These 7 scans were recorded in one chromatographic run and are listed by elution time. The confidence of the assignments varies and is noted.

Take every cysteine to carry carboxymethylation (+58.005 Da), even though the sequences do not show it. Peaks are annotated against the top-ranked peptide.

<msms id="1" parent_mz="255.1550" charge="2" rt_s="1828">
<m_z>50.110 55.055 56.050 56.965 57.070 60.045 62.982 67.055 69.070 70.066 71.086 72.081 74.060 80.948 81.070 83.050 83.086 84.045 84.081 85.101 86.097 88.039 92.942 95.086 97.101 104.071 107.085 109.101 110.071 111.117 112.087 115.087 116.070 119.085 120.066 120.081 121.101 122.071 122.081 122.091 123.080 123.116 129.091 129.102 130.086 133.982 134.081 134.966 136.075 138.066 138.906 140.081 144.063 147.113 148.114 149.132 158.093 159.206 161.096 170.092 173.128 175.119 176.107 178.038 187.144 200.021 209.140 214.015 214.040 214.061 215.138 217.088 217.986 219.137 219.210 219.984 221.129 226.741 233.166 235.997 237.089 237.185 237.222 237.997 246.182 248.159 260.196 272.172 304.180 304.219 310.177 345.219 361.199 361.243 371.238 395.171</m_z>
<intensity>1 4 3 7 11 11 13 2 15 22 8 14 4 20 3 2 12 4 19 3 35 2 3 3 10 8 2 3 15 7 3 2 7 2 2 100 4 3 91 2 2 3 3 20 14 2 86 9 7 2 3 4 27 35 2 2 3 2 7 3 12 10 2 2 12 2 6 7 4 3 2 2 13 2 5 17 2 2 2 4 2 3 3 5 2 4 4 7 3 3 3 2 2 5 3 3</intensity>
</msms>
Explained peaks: no ion series assigned
Assignment: no reliable match
Observed mass: 508.295 Da

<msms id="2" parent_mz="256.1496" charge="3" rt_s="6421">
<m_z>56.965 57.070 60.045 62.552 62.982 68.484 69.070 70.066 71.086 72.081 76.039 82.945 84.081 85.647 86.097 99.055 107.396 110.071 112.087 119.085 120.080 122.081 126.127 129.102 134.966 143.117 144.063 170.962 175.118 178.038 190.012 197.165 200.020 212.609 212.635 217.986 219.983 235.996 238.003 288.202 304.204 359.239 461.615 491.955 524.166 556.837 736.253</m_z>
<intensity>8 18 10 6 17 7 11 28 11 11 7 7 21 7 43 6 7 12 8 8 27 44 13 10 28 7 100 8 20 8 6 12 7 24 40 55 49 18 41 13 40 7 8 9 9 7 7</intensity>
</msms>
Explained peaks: no ion series assigned
Assignment: not identified
Observed mass: 765.427 Da

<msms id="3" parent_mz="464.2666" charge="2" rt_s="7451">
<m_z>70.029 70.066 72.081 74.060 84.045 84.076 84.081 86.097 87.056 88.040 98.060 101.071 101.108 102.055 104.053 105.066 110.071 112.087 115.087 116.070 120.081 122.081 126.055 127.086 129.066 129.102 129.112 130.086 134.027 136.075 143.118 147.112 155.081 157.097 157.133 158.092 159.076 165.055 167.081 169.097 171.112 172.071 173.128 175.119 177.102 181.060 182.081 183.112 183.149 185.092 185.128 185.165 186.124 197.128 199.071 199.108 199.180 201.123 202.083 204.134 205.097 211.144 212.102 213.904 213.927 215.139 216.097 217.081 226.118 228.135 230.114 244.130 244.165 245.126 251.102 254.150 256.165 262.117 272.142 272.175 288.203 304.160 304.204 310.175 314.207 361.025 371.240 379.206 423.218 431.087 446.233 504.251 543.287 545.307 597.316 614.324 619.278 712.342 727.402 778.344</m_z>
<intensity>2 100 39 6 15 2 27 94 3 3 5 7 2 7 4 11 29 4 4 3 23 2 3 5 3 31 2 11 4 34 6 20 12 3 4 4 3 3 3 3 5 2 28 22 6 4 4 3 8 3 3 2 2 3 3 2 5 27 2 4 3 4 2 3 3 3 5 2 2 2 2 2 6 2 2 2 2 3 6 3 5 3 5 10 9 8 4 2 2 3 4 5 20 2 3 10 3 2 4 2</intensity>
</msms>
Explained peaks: no ion series assigned
Assignment: none found
Observed mass: 926.519 Da

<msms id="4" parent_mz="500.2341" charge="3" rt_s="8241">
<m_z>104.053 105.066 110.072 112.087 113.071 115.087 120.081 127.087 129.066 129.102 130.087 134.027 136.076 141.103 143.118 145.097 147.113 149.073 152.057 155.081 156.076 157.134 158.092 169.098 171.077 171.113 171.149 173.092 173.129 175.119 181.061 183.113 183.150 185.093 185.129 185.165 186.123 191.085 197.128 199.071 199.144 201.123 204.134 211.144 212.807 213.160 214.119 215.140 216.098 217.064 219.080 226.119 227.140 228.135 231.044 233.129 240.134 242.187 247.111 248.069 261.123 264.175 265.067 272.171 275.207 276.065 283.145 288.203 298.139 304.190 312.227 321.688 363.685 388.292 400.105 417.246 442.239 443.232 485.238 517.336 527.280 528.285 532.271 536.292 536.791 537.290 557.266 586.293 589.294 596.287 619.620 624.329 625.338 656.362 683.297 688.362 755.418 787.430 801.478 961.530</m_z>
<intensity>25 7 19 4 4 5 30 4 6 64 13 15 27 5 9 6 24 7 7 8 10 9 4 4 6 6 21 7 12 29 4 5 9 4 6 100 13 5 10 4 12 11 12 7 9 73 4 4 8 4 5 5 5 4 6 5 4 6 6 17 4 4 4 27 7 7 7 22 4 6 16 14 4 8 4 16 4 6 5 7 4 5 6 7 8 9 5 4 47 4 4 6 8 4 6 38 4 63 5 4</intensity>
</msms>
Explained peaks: no ion series assigned
Assignment: unknown
Observed mass: 1497.680 Da
Part of the spectrum fits: LVVVGDGGVGK (2+), giving y1 147.113, y2 204.134, b2 213.160, b3 312.227, y5 417.246, y6 532.271, y7 589.294, y8 688.362, y9 787.430

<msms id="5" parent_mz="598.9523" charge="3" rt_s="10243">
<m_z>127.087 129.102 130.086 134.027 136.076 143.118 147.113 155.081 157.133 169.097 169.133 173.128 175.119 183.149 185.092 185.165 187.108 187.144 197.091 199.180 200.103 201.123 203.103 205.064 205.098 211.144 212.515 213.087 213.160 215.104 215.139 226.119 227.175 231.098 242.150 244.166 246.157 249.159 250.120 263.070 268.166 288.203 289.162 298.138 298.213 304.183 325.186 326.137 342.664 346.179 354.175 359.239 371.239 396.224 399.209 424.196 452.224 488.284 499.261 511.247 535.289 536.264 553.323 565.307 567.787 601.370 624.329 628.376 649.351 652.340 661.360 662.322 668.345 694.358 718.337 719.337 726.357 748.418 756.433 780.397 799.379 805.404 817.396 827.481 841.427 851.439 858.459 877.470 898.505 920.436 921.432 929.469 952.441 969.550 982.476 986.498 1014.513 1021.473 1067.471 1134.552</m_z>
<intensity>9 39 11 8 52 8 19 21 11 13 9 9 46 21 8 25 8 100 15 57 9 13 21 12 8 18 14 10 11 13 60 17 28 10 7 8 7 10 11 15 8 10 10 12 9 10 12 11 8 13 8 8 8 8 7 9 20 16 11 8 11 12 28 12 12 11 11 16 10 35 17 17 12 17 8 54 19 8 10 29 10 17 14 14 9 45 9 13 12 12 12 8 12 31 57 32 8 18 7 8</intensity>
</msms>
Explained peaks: no ion series assigned
Assignment: no peptide assigned
Observed mass: 1793.835 Da
Part of the spectrum fits: TLMAQSIYGGR (2+), giving y1 175.119, b2 215.139, y3 289.162, b3 346.179, y4 452.224, y5 565.307, y6 652.340, y7 780.397, y8 851.439, y9 982.476

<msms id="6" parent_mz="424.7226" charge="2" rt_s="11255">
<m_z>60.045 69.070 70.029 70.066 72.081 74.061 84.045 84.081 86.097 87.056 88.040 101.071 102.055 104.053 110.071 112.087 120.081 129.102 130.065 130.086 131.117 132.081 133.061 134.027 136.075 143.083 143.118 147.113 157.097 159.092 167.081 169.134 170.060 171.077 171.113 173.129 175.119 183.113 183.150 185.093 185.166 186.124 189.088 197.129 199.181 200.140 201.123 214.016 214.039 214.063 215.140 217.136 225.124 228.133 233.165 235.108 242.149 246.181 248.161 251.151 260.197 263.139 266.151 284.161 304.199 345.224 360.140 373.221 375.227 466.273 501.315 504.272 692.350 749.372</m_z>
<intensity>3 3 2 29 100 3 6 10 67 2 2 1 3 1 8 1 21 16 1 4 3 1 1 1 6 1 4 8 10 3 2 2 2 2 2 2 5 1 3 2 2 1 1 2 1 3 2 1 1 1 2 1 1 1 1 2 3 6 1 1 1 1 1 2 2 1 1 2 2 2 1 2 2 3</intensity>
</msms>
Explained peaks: no ion series assigned
Assignment: none found
Observed mass: 847.431 Da

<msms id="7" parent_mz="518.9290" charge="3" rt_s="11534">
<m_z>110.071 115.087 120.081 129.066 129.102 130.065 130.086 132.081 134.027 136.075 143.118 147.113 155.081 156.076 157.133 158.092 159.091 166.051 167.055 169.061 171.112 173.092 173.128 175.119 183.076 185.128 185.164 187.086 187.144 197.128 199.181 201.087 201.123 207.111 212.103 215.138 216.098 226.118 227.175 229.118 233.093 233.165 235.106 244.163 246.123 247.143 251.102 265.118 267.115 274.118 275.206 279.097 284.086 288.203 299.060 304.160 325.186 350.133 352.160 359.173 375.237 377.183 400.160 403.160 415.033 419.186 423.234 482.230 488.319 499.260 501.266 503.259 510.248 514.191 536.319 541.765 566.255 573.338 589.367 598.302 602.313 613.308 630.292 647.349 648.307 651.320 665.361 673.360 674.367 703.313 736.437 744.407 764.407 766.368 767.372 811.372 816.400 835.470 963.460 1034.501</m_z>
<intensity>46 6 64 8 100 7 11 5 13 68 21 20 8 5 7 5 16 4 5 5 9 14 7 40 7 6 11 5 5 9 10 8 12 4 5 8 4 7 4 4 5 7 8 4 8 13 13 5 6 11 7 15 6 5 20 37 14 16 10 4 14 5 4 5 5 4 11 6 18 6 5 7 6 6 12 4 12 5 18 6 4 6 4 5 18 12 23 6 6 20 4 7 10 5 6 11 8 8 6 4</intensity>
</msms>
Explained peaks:
- Y immonium, 136.075
- b2^2, 158.092
- W immonium, 159.091
- y1, 175.119
- b8-17^2, 510.248
- b5-18, 613.308
- y5-18, 630.292
- y5, 648.307
- b6, 744.407
- y6, 811.372
Assignment: KWNTTLYEGTWR
Certainty: 50%
Competing matches: LKDYAFIHFDER via the M+1 peak 25%
Different peptides fit this precursor.
Observed mass: 1553.765 Da
Probable second peptide in the scan: EGDFTLSLR (2+), giving y2 288.203, y3 375.237, y4 488.319, y5 589.367, y6 736.437

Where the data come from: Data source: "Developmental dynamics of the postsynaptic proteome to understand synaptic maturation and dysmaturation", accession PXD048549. Species listed for the study: Callithrix jacchus and Mus musculus. The sample: health: normal; time: adult; extract: postsynaptic density fraction. The peptides come from proteins digested with trypsin. Spectra were acquired by HCD fragmentation; the instrument was Q Exactive HF-X.